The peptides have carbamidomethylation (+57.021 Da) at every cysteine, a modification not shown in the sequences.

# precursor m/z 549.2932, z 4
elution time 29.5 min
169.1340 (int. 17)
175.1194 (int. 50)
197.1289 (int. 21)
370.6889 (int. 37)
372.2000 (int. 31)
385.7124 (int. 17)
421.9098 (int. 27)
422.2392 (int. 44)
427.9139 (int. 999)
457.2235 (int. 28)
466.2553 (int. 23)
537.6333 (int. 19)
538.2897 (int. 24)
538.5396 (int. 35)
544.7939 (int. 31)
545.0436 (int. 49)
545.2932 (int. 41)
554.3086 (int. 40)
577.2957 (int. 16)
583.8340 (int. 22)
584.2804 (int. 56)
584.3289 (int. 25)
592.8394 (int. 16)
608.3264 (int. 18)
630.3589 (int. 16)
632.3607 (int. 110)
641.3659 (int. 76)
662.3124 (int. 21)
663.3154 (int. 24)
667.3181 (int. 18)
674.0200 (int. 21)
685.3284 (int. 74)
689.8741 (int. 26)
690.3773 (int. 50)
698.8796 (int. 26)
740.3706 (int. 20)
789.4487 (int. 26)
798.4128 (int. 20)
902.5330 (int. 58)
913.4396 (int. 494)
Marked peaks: 175.1194 [y1 +R], 592.8394 [y10^2+], 641.3659 [y11^2+ +P], 427.9139 [y11^3+], 698.8796 [y12^2+ +D], 466.2553 [y12^3+], 537.6333 [y14^3+ +TL], 608.3264 [y16^3+ +PD], 372.2000 [b3 +TNR], 584.2804 [b5 +PD], 685.3284 [b6 +T], 798.4128 [b7 +L], 913.4396 [b8 +D], 457.2235 [b8^2+], 674.0200 [b18^3+], 583.8340 [y10-H2O^2+], 584.3289 [y10-NH3^2+], 632.3607 [y11-H2O^2+], 689.8741 [y12-H2O^2+], 667.3181 [b6-H2O], 544.7939 [parent-H2O^4+], 545.0436 [parent-NH3^4+], 545.2932 [parent-NH3^4+ M+1]
Peptide call: TNRPDTLDPALMRPGRLDR
Probability correct: 90%
Mods: none
Elemental formula: C91H156N32O29S
Monoisotopic mass: 2193.1437 Da
Error: +0.0 ppm
Matched intensity: 82%
Cleavages seen: 7 of 18
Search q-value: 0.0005
Source protein: 26S proteasome regulatory subunit 7 (PSMC2, P35998)
Position in protein: 321-339
Organism: Homo sapiens
Observed mass: 2193.144 Da
Order not fixed by the main ion series: T1-R3, P4-D5, A10-D18

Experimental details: The analysed material came from Homo sapiens. Sample conditions: treatment: in situ SDA crosslinking with UV; fraction: SEC fraction 10. The proteins were cleaved with trypsin. Instrument for these spectra: Orbitrap Eclipse.